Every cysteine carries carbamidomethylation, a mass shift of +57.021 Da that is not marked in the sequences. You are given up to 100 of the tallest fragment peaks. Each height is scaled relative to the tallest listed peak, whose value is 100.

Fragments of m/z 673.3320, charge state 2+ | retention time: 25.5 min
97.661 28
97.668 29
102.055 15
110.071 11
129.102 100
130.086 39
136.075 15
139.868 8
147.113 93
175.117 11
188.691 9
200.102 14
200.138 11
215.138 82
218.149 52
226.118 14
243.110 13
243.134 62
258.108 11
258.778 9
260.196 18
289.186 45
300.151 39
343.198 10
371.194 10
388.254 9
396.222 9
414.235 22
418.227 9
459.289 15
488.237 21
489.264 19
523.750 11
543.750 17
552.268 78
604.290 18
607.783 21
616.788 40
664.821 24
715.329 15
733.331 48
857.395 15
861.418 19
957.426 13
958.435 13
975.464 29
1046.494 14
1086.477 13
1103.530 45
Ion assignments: y1 +K = 147.113, y2 +A = 218.149, y3 +A = 289.186, y4 +E = 418.227, y5 +A = 489.264, y6 +D = 604.290, y7 +E = 733.331, y8 +K = 861.418, y9 +N = 975.464, y9^2+ = 488.237, y10 +A = 1046.494, y10^2+ = 523.750, y11 +G = 1103.530, y11^2+ = 552.268, y12^2+ +E = 616.788, b2 +LE = 243.134, b3 +G = 300.151, b4 +A = 371.194, b8 = 857.395, y1-H2O = 129.102, y1-NH3 = 130.086, y2-H2O = 200.138, y7-H2O = 715.329, y9-NH3 = 958.435, y11-NH3^2+ = 543.750, y12-H2O^2+ = 607.783, a2 = 215.138, a4 = 343.198, precursor-NH3^2+ = 664.821, int GAN = 243.110, int EGA = 258.108, E immonium = 102.055
Candidate sequences:
  LEGANKEDAEAAK	99%
Mods: none; Cleavages seen: 12 of 12; Precursor neutral mass: 1344.649 Da; Order not fixed by the main ion series: none

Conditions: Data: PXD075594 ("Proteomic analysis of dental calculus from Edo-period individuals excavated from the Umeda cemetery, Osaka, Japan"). Sample details: organism: Homo sapiens; material: dental calculus (archaeological). The protease used was trypsin. Tandem mass spectra were obtained on Q Exactive Plus by means of HCD fragmentation.